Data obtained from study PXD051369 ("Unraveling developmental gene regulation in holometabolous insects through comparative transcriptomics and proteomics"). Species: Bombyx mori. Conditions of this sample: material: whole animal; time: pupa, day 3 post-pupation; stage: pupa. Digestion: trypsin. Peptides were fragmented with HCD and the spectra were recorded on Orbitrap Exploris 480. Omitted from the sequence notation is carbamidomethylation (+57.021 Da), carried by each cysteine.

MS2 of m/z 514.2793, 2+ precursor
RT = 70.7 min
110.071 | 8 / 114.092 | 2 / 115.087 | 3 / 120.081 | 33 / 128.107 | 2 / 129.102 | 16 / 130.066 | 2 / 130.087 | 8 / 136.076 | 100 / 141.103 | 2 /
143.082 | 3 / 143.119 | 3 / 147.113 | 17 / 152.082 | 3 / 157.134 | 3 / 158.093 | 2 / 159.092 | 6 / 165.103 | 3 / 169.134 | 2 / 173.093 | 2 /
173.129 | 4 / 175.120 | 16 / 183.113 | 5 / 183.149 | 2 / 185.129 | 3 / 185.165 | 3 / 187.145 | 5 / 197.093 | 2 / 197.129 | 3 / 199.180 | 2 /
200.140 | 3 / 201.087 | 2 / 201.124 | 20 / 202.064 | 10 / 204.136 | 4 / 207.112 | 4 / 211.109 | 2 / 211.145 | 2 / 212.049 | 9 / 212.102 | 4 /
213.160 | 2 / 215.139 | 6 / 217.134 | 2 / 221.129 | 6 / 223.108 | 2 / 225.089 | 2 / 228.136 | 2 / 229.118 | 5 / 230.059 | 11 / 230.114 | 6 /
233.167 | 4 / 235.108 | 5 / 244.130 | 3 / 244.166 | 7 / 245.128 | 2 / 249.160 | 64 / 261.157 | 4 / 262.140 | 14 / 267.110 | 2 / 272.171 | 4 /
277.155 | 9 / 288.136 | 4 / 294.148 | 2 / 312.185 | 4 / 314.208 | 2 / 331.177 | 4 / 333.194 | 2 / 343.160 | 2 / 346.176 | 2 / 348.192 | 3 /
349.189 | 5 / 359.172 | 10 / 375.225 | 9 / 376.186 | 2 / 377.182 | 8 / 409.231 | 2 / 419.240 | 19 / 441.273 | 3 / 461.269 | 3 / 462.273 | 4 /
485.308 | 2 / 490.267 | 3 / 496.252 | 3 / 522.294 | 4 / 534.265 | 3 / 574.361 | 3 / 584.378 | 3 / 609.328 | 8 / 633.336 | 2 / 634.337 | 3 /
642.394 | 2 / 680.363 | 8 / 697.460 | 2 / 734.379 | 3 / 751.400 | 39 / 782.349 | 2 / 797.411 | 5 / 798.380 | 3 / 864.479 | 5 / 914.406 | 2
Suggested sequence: YIAASFIDK - confident
Calculated monoisotopic mass: 1026.5386 Da; Error: +5.3 ppm; Matched intensity: 60%; Backbone bonds with an ion: 8 of 8; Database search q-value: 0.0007; Observed mass: 1026.544 Da; Order taken from the database: none
Ions assigned:
- int. AA-CO, 115.087
- imm. F, 120.081
- y(1)-H2O, 129.102
- y(1)-NH3, 130.087
- imm. Y, 136.076
- int. AA, 143.082
- y(1), 147.113
- int. IA-CO, 157.134
- int. IA, 185.129
- int. ID-CO, 201.124
- int. SF-CO, 207.112
- int. AAS-H2O, 212.102
- int. ID, 229.118
- int. AAS, 230.114
- int. SF, 235.108
- y(2)-H2O, 244.130
- a(2), 249.160
- y(2), 262.140
- b(2), 277.155
- b(3), 348.192
- y(3), 375.225
- int. FID, 376.186
- int. AASF, 377.182
- y(4), 522.294
- y(5), 609.328
- y(6), 680.363
- y(7)-NH3, 734.379
- y(7), 751.400
- y(8), 864.479